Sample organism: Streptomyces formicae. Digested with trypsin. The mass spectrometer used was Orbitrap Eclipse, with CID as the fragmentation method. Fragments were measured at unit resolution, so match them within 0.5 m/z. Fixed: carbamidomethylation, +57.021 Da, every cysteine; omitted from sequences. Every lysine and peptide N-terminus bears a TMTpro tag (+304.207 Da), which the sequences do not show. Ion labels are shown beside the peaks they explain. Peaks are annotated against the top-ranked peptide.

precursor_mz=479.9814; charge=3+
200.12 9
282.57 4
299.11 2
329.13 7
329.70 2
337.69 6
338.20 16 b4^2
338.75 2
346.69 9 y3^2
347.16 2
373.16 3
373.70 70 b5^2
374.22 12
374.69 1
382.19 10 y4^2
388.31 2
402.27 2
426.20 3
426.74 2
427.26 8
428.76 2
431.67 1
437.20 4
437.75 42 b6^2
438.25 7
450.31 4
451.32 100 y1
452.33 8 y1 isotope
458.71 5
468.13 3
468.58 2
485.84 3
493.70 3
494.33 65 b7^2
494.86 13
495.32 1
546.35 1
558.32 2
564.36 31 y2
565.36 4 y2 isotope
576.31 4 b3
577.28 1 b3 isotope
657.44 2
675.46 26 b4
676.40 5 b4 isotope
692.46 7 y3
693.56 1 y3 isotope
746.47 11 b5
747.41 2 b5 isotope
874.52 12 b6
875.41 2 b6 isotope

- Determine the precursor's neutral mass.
  Neutral mass = 3 × (m/z − 1.00728) = 1436.922 Da.

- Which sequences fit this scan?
  GLTVAQLK 99%

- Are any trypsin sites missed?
  None present.